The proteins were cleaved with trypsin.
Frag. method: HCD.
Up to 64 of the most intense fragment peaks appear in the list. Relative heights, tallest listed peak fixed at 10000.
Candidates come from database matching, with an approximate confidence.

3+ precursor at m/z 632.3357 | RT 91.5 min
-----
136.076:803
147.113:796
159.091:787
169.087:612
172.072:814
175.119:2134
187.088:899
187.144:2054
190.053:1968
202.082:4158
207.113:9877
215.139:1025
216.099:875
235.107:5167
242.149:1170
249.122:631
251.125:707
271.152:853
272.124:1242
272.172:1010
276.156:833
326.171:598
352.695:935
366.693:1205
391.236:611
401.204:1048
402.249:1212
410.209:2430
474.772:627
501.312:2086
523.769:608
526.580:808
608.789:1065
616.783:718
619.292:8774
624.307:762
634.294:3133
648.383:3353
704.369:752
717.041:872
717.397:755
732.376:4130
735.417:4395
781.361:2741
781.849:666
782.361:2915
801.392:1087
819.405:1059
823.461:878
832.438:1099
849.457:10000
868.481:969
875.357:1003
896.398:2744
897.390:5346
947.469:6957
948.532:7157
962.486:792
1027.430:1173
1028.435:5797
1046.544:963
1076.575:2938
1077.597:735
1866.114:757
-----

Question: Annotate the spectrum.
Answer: y1 +R at 175.119, y3 +NL at 402.249, y4 +V at 501.312, y5 +F at 648.383, y6 +S at 735.417, y7 +N at 849.457, y8 +V at 948.532, y8^2 at 474.772, y9 +Q at 1076.575, b5 at 619.292, b6 +I at 732.376, b6^2 at 366.693, b7 +S at 819.405, b7^2 at 410.209, b8 +Q at 947.469, b9 +V at 1046.544, b9^2 at 523.769, b11^2 +NS at 624.307, y6-18 at 717.397, y7-17 at 832.438, b7-18 at 801.392, b7-18^2 at 401.204, internal NS at 202.082, internal SF-28 at 207.113, internal TN at 216.099, internal SF at 235.107

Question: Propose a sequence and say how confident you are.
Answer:
  [+43.0058]-RFGTNISQVNSFVNLR (prob. 0.99)

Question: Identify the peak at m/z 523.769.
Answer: The ion observed at m/z 523.769 is b9^2. It represents the first 9 residues (RFGTNISQV), charge 2+.

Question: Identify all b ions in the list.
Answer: b5, b6, b7, b8, b9 and b11.